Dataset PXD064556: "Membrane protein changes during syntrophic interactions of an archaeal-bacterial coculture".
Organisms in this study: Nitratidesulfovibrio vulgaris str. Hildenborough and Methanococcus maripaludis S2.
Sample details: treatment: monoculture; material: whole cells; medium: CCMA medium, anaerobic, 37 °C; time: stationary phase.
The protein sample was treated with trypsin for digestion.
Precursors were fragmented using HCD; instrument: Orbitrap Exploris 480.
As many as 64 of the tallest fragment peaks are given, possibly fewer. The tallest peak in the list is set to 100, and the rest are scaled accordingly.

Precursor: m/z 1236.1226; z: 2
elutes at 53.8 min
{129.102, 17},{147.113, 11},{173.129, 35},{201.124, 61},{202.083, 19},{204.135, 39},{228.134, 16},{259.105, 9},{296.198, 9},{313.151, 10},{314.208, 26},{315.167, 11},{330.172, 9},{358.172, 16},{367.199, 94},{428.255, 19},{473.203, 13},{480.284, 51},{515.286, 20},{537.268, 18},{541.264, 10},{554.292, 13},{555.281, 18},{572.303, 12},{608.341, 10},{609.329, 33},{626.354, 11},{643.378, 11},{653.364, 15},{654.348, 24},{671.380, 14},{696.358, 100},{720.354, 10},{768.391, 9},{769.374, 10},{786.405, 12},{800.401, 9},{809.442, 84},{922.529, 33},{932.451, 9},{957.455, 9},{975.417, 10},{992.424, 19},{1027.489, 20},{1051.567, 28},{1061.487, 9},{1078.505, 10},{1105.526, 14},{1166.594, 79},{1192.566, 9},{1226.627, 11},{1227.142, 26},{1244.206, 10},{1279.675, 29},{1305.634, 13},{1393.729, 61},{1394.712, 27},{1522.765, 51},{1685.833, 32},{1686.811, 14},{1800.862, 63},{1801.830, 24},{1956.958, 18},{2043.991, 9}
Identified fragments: 147.11 = y1+, 204.14 = y2+, 367.20 = y3+, 480.28 = y4+, 609.33 = y5+, 696.36 = y6+, 809.44 = y7+, 922.53 = y8+, 1051.57 = y9+, 1166.59 = y10+, 1279.68 = y11+, 1393.73 = y12+, 1522.77 = y13+, 1685.83 = y14+, 1800.86 = y15+, 1956.96 = y17+, 2043.99 = y18+, 201.12 = b2+, 314.21 = b3+, 428.26 = b4+, 515.29 = b5+, 572.30 = b6+, 671.38 = b7+, 786.41 = b8+, 1078.51 = b10+, 1192.57 = b11+, 1305.63 = b12+, 129.10 = y1-H2O+, 296.20 = b3-H2O+, 554.29 = b6-H2O+, 555.28 = b6-NH3+, 653.36 = b7-H2O+, 654.35 = b7-NH3+, 768.39 = b8-H2O+, 769.37 = b8-NH3+, 932.45 = b9-NH3+, 1061.49 = b10-NH3+, 173.13 = a2+, 643.38 = a7+, 202.08 = internal-NS, 228.13 = internal-LN, 259.11 = internal-NSG, 315.17 = internal-LNS, 358.17 = internal-NSGV
Peptide call: SLLNSGVDYENIDEILSEIYGK
P(correct): 99%
Molecular formula: C109H171N25O40 | Matched intensity: 82% | Cleavages seen: 20 of 21 | Neutral mass: 2470.231 Da